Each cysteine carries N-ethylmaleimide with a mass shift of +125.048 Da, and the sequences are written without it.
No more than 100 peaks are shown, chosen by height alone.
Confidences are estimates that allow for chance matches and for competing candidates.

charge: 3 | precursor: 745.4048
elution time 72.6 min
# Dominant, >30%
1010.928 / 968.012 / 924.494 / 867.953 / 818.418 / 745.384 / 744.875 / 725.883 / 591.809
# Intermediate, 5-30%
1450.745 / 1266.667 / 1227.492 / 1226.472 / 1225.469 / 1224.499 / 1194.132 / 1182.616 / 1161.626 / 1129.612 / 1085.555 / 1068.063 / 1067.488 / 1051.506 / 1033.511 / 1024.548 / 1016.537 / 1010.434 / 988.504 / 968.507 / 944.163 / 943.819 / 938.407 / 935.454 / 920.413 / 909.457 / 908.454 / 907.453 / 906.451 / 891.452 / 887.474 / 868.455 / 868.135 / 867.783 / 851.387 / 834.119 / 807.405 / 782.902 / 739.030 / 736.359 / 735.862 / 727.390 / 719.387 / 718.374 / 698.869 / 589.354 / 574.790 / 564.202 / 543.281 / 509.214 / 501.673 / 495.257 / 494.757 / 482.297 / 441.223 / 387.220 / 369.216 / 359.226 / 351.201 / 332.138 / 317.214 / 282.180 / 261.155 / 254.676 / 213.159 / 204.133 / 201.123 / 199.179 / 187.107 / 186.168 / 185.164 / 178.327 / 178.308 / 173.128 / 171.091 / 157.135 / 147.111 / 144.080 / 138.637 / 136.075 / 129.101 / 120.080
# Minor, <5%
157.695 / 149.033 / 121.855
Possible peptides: {"VSLSLVANPSHLEAEDGVVLGK": "near certain, 99%"}
Elemental formula: C98H164N26O33; Theoretical neutral mass: 2233.1954 Da; Neutral mass: 2233.193 Da; Residues the ladder does not order: P9-S10, A14-V19
Annotation: 129.101: y1-H2O; 147.111: y1; 173.128: int SL-CO; 185.164: int LV-CO; 187.107: b2; 201.123: int SL; 204.133: y2; 213.159: int LV; 282.180: b3-H2O; 317.214: y3; 359.226: a4; 369.216: b4-H2O; 387.220: b4; 482.297: b5-H2O; 725.883: y14++; 782.902: y15++; 818.418: y16++; 867.953: y17++; 868.455: y17++ 13C; 887.474: y9; 924.494: y18++; 968.012: y19++; 968.507: y19++ 13C; 1016.537: y10; 1024.548: y20++; 1068.063: y21++; 1129.612: y11; 1266.667: y12; 1450.745: y14

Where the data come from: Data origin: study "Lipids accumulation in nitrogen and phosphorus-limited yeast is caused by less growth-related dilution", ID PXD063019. Organisms in this study: Yarrowia lipolytica and Rhodotorula toruloides. Sample conditions: strain: IFO0880; material: cells; method: label-free data-dependent acquisition, Orbitrap Fusion Lumos. Protease: trypsin. Fragmentation type: HCD.